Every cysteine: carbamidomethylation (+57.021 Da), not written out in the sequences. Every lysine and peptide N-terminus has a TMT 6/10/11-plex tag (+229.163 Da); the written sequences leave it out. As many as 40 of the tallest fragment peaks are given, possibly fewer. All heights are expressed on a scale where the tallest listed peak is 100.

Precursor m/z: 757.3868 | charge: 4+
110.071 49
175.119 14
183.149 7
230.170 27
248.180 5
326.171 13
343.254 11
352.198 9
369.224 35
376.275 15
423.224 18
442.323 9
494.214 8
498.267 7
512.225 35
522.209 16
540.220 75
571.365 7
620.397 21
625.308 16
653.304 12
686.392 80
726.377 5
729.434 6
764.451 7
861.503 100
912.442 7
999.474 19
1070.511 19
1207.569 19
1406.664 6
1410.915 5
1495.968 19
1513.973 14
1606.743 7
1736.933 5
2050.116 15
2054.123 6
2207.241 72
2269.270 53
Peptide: IVEDAPPIDLQAEAQHASGEVEEPPR, 99%
Chemical formula: C128[13C]4H209N34[15N]O46
Theoretical neutral mass: 3025.5195 Da
Precursor mass error: -0.5 ppm
Backbone bonds with an ion: 14 of 25
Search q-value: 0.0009
Protein's organism: Homo sapiens
Neutral mass: 3025.518 Da
Order taken from the database: A5-Q11, A12-E13, A14-Q15, G19-E20, V21-E22
Fragment assignments: imm. H (110.071); y1 (175.119); intact tag (230.170); internal PID (326.171); b1 (343.254); y3-NH3 (352.198); y3 (369.224); internal PPID (423.224); b2 (442.323); y4 (498.267); b3 (571.365); b4 (686.392); y6 (726.377); y8 (912.442); y9 (999.474); y10 (1070.511); y11 (1207.569); y13 (1406.664); y15 (1606.743)

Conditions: Sample organism: Homo sapiens. Experimental condition: material: esophageal biopsy; multiplexed: Barrett's esophagus, paired adjacent normal and non-Barrett's control biopsies. The digestion used trypsin. Instrument of acquisition: Q Exactive HF-X. Peaks come from MaxQuant's processed lists, in which most multiply charged fragments are given as 1+.